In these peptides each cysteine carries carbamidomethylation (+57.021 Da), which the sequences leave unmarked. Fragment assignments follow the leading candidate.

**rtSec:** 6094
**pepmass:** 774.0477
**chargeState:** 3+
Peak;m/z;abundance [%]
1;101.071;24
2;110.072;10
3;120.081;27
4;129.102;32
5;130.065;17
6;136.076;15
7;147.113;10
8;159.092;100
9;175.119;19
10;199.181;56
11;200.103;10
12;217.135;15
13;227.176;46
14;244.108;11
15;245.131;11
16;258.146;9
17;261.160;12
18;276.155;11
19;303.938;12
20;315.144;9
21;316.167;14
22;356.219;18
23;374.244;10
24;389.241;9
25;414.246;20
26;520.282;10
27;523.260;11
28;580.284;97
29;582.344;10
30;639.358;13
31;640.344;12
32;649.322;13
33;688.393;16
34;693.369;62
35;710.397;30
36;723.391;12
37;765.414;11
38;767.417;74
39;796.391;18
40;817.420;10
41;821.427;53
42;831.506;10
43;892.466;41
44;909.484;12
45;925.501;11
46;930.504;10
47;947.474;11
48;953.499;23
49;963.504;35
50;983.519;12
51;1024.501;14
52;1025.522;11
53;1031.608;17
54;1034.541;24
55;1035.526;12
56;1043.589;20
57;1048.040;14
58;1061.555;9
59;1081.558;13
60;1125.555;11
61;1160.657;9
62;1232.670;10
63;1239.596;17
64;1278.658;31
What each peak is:
147.113 y1
276.155 y2
389.241 y3
520.282 y4
649.322 y5
796.391 y6
909.484 y7
1024.501 y8
1125.555 y9
1239.596 y10
414.246 b4
582.344 b6
639.358 b7
710.397 b8
767.417 b9
953.499 b10
1081.558 b11
129.102 y1-18
258.146 y2-18
693.369 b8-17
925.501 a10
200.103 AGA internal
244.108 GW internal
245.131 MI internal
261.160 LF internal
315.144 WQ internal
101.071 Q immonium
120.081 F immonium
159.092 W immonium
Putative peptide: RGSLPAGAGWQNTDLFEMIEK
How sure: 90%
Chemical formula: C102H158N28O32S
Precursor error: -4.5 ppm
Matched intensity: 46%
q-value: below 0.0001
Protein: Isoform 3 of Rap1 GTPase-activating protein 1 (Rap1gap, A2ALS5-3)
Residues: 15-35
Protein's organism: Mus musculus
Looks chimeric with: LLEFNQGKLPFAAAQIGNSFR (3+, m/z 774.42): y1 175.119, b2 227.176, b3 356.219, y4 523.260, y5 580.284, y7 821.427, y8 892.466, b8 930.504, y9 963.504, y10 1034.541, b9 1043.589, y12 1278.658

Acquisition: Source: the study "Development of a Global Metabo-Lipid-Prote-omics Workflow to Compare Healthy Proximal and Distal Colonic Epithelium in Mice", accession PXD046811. The sample was sourced from Mus musculus. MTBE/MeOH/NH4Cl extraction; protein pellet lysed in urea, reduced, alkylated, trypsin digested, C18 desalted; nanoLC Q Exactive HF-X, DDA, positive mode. Recorded for this sample: genotype: wild type; health: healthy. Protein digestion was performed with trypsin. Data were collected with HCD fragmentation on Q Exactive HF-X.